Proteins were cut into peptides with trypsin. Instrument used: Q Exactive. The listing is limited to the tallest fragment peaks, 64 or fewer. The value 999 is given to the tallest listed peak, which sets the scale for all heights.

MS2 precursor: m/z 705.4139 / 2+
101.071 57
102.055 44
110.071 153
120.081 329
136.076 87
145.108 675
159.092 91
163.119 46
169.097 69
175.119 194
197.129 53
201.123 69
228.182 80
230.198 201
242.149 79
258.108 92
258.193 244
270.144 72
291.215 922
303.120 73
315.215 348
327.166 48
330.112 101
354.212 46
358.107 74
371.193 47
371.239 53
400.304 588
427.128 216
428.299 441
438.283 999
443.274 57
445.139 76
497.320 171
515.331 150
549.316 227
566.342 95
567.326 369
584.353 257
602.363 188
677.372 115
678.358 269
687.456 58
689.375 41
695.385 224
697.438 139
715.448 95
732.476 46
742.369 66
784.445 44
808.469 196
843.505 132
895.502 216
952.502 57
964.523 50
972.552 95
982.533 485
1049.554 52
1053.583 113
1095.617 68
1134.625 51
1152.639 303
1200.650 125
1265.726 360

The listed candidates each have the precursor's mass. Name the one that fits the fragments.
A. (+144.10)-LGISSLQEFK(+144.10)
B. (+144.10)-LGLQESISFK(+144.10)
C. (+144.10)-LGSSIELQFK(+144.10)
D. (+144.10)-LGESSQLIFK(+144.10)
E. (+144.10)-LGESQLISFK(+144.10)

A

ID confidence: 99%
Fragment annotation:
  291.215 y1
  438.283 y2
  567.326 y3
  695.385 y4
  808.469 y5
  895.502 y6
  982.533 y7
  1095.617 y8
  1152.639 y9
  258.193 b1
  315.215 b2
  428.299 b3
  515.331 b4
  602.363 b5
  715.448 b6
  843.505 b7
  972.552 b8
  549.316 y3-H2O
  677.372 y4-H2O
  678.358 y4-NH3
  964.523 y7-H2O
  1134.625 y9-H2O
  497.320 b4-H2O
  584.353 b5-H2O
  697.438 b6-H2O
  230.198 a1
  400.304 a3
  687.456 a6
  201.123 IS internal
  242.149 LQ internal
  258.108 QE internal
  371.193 LQE internal
  101.071 imm. Q
  102.055 imm. E
  120.081 imm. F
  145.108 whole tag